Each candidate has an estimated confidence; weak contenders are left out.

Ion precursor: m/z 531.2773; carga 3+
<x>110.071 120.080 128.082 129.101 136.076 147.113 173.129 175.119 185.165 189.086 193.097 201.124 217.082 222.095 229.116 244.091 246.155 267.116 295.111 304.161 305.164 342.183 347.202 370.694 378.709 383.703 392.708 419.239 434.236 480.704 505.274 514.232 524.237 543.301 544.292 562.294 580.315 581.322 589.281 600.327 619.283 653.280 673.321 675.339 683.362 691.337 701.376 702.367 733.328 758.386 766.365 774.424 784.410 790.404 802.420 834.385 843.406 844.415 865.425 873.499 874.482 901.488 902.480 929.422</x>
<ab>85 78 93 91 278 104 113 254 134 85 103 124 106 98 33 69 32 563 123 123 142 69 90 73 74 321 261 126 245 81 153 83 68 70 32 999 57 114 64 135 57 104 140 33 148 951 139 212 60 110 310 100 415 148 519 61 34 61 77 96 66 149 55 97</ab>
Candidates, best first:
1) RPFAAGTTVEGASTAR, 99%
Modifications: none
Calculated mass: 1590.8114 Da
Mass error: -0.8 ppm
Cleavages seen: 11 of 15
Source protein: Glycerol-3-phosphate dehydrogenase [NAD(P)+] (gpsA, A1B3J7)
Location: 255-270
Protein's organism: Paracoccus denitrificans
Order not fixed by the main ion series: R1-A5
Interpreted peaks: 120.080 = imm(F), 173.129 = int TV-CO, 175.119 = y1, 189.086 = int ST, 201.124 = int TV, 229.116 = int VE, 246.155 = y2, 342.183 = b7-H2O²⁺, 347.202 = y3, 392.708 = b8-H2O²⁺, 434.236 = y4, 505.274 = y5, 543.301 = b5, 562.294 = y6, 600.327 = b6, 673.321 = y7-H2O, 683.362 = b7-H2O, 691.337 = y7, 701.376 = b7, 774.424 = a8, 784.410 = b8-H2O, 790.404 = y8, 802.420 = b8, 873.499 = a9, 901.488 = b9

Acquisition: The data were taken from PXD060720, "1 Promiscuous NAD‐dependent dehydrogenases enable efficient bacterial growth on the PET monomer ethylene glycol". Origin (species): Paracoccus denitrificans SD1. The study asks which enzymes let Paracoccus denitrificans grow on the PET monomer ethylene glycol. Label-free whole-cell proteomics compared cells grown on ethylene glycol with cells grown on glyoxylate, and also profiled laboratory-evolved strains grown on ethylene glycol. Sample conditions: material: cells. Digestion: trypsin. Which instrument and fragmentation? Orbitrap Exploris 480 and HCD.